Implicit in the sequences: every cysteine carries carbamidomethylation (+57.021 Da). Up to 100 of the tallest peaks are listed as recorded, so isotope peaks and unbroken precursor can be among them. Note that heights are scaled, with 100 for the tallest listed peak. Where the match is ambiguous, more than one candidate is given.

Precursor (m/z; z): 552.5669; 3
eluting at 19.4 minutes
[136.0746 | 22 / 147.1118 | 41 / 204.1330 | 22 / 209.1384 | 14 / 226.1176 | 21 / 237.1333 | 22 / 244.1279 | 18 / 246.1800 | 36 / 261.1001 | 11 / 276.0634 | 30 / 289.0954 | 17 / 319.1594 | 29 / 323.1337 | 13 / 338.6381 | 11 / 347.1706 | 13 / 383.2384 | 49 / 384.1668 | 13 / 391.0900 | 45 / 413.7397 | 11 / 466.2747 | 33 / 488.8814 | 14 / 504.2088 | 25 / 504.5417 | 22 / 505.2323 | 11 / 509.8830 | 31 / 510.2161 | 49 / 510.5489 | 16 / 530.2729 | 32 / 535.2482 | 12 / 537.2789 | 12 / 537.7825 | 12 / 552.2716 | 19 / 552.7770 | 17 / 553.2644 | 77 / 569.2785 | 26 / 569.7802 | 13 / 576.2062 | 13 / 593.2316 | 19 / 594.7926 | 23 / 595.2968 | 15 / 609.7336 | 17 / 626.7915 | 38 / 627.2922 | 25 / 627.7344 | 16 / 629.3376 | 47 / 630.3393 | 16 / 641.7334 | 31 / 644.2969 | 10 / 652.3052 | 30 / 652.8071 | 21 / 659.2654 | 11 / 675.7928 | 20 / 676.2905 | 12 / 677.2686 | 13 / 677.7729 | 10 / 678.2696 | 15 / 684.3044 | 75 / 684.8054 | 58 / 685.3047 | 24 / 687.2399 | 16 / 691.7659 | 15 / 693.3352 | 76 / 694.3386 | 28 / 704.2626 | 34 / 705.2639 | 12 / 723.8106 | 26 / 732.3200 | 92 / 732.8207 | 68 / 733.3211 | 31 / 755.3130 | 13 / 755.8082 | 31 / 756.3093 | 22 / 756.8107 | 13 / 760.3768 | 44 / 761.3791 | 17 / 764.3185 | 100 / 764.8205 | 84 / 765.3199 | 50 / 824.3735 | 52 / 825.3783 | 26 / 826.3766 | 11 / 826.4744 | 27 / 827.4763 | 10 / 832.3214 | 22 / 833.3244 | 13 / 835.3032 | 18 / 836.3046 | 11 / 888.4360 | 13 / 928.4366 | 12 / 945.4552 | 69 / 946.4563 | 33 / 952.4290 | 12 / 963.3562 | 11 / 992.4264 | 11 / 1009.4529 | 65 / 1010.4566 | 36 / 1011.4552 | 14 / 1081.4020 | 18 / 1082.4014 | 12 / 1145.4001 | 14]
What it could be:
#1 GACDDKGQMYM[Oxidation]HVK | 0.99
Mods: oxidation on M11; Elemental formula: C67H106N20O23S3; Precursor mass error: -6.8 ppm; Share of listed intensity explained: 77%; Protein match: Peptidase subfamily M20A peptidase dimerisation domain protein (Fjoh_1360, A5FK78); Position in protein: 122-135; Order not shown by the fragments: G1-A2
Marked peaks: 136.0746 Imm-Y, 147.1118 y1, 209.1384 HV-CO internal, 237.1333 HV internal, 244.1279 DK internal, 246.1800 y2, 261.1001 a3, 276.0634 CD internal, 289.0954 b3, 347.1706 y5^2, 383.2384 y3, 384.1668 M[Oxidation]HV internal, 391.0900 CDD internal, 466.2747 y4-CH4SO, 505.2323 y8^2, 509.8830 y12^3, 510.2161 y12^3+i, 510.5489 y12^3+2i, 530.2729 y4, 537.2789 y9-CH4SO^2, 537.7825 y9-CH4SO^2+i, 569.2785 y9^2, 569.7802 y9^2+i, 594.7926 y10-CH4SO^2, 595.2968 y10-CH4SO^2+i, 626.7915 y10^2, 627.2922 y10^2+i, 629.3376 y5-CH4SO, 630.3393 y5-CH4SO+i, 652.3052 y11-CH4SO^2, 652.8071 y11-CH4SO^2+i, 675.7928 y11-NH3^2, 676.2905 y11-NH3^2+i, 684.3044 y11^2, 684.8054 y11^2+i, 685.3047 y11^2+2i, 687.2399 b7-NH3, 693.3352 y5, 694.3386 y5+i, 704.2626 b7, 705.2639 b7+i, 732.3200 y12-CH4SO^2, 732.8207 y12-CH4SO^2+i, 733.3211 y12-CH4SO^2+2i, 755.3130 y12-H2O^2, 755.8082 y12-NH3^2, 756.3093 y12-NH3^2+i, 756.8107 y12-NH3^2+2i, 760.3768 y6-CH4SO, 761.3791 y6-CH4SO+i, 764.3185 y12^2, 764.8205 y12^2+i, 765.3199 y12^2+2i, 824.3735 y6, 825.3783 y6+i, 826.3766 y6+2i, 832.3214 b8, 833.3244 b8+i, 888.4360 y7-CH4SO, 945.4552 y8-CH4SO, 946.4563 y8-CH4SO+i, 952.4290 y7, 963.3562 b9, 992.4264 y8-NH3, 1009.4529 y8, 1010.4566 y8+i, 1011.4552 y8+2i

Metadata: The sample was sourced from Flavobacterium johnsoniae UW101. Proteins were subjected to digestion with trypsin. Spectra from Orbitrap Fusion Lumos.